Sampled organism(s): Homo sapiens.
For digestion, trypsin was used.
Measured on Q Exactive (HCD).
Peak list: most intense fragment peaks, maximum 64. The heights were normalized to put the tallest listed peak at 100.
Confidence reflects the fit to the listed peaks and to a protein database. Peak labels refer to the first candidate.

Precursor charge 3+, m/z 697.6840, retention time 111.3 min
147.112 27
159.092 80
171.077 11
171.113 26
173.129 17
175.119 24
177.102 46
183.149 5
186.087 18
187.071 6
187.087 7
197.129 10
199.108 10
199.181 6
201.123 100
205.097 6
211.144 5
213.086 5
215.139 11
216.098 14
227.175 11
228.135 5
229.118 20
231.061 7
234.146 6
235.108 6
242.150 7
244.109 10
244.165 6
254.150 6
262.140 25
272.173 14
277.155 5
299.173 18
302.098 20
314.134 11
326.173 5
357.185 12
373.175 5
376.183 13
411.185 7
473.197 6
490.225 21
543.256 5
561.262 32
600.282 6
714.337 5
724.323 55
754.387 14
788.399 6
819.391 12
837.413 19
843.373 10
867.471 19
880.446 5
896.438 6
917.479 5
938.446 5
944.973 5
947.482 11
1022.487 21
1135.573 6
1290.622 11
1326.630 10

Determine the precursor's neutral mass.
The expression (m/z − 1.00728) × 3 evaluates to 2090.030 Da.

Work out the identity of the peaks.
- 147.112: y(1)
- 262.140: y(2)
- 376.183: y(3)
- 490.225: y(4)
- 561.262: y(5)
- 724.323: y(6)
- 837.413: y(7)
- 1022.487: y(9)
- 1135.573: y(10)
- 171.113: b(2)
- 600.282: b(6)
- 843.373: b(8)
- 473.197: y(4)-NH3
- 543.256: y(5)-H2O
- 819.391: y(7)-H2O
- 938.446: b(9)-H2O
- 186.087: GQ internal
- 187.071: GE internal
- 199.181: IL-CO internal
- 227.175: IL internal
- 235.108: YA internal
- 242.150: QI internal
- 244.109: WG internal
- 277.155: IY internal
- 299.173: LGQ internal
- 159.092: imm. W

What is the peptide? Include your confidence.
1. GLWGGEGWILGQIYANNDK (firm, 99%)

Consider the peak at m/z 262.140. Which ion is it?
m/z 262.140 is y(2): the last 2 residues (DK), charge 1+.

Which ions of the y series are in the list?
y1, y2, y3, y4, y5, y6, y7, y9 and y10.

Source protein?
Large ribosomal subunit protein bL28m (MRPL28, Q13084), residues 78 to 96.